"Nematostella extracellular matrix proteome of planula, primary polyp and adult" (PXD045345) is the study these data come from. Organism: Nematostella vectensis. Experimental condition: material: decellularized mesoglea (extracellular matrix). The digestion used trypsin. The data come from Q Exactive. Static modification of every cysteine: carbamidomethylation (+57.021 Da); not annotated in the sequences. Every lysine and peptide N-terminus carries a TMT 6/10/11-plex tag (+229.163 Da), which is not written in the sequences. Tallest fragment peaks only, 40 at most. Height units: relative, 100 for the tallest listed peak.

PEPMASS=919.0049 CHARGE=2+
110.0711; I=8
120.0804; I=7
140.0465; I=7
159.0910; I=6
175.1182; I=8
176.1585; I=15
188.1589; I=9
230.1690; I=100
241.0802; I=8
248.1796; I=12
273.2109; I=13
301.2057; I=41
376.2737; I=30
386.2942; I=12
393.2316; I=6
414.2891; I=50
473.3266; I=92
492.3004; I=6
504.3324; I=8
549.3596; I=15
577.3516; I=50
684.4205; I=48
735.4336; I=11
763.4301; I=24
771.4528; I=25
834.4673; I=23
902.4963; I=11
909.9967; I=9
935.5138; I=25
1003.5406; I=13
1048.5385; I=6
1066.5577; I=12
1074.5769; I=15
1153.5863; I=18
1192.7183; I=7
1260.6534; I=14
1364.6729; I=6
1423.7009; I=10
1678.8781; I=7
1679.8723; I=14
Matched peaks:
  376.27 y1
  473.33 y2
  684.42 y4
  771.45 y5
  902.50 y6
  1003.54 y7
  1074.58 y8
  1260.65 y9
  301.21 b1
  414.29 b2
  577.35 b3
  763.43 b4
  834.47 b5
  935.51 b6
  1066.56 b7
  1153.59 b8
  1364.67 b10
  1048.54 b7-H2O
  273.21 a1
  386.29 a2
  549.36 a3
  735.43 a4
  910.00 precursor-H2O++
  159.09 immonium W
  230.17 intact tag
Top candidate: ALYWATMSPNPK
Estimated probability: 0.99
Chemical formula: C80[13C]8H135N17[15N]2O21S; Monoisotopic mass: 1836.0010 Da; Explained intensity: 83%; Cleavages seen: 10 of 11; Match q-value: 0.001; Species: Nematostella vectensis; Measured neutral mass: 1835.995 Da; Termini: one end was not made by the enzyme; Stretches of unproven order: P9-N10